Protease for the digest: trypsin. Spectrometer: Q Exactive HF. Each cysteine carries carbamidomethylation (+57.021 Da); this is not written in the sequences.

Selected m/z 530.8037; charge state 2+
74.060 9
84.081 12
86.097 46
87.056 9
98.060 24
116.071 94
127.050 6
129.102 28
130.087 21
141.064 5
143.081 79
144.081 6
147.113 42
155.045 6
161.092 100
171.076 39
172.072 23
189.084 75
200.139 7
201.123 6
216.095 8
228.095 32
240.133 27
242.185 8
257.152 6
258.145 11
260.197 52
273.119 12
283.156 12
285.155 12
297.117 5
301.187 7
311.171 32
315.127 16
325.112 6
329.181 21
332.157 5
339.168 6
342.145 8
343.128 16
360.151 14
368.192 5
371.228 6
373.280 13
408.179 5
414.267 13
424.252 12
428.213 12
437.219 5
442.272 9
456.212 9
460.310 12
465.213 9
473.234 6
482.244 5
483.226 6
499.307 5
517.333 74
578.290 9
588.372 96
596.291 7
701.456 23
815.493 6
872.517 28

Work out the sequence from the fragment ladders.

The neutral mass of the precursor (m/z 530.8037, 2+) is 1059.593 Da.

y series, C-terminal residue first, counted from water plus a proton (19.018):
y1 147.113: +128.095 = K
y2 260.197: +113.084 = L/I
y3 373.280: +113.083 = L/I
y4 460.310: +87.030 = S
y5 517.333: +57.023 = G
y6 588.372: +71.039 = A
y7 701.456: +113.084 = L/I
y8 815.493: +114.037 = N
y9 872.517: +57.024 = G
Step from the last y ion to MH+: 188.08 = a mass that would fit S + T

The b ions, taken from the N-terminus, build up from a proton (1.007):
b2 189.084: +188.077 = a mass that would fit G + M, or S + T
b4 360.151: +171.067 = a mass that would fit G + N
b5 473.234: +113.083 = L/I

Putting the steps together: (188.077 Da)GNLAGSLLK. This is not a full sequence. Leu and Ile weigh the same, so both are written L.

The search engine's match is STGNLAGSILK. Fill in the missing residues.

ST weighs 188.080, for the gap of 188.077.
The peptide's calculated mass is 1059.592 Da.

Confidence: 0.99
Assigned peaks: [(74.06, "immonium T"), (84.08, "immonium K-NH3"), (86.10, "immonium L/I"), (87.06, "immonium N"), (129.10, "y1-H2O"), (130.09, "y1-NH3"), (147.11, "y1"), (161.09, "a2"), (171.08, "b2-H2O"), (172.07, "internal-GN"), (189.08, "b2"), (201.12, "internal-SI"), (216.10, "internal-AGS"), (228.10, "b3-H2O"), (240.13, "internal-GSI-H2O"), (242.19, "y2-H2O"), (258.15, "internal-GSI"), (260.20, "y2"), (273.12, "internal-TGN"), (285.16, "internal-GNL"), (329.18, "internal-LAGS"), (332.16, "a4"), (342.15, "b4-H2O"), (343.13, "b4-NH3"), (360.15, "b4"), (371.23, "internal-GSIL"), (373.28, "y3"), (456.21, "b5-NH3"), (460.31, "y4"), (473.23, "b5"), (517.33, "y5"), (588.37, "y6"), (701.46, "y7"), (815.49, "y8"), (872.52, "y9")]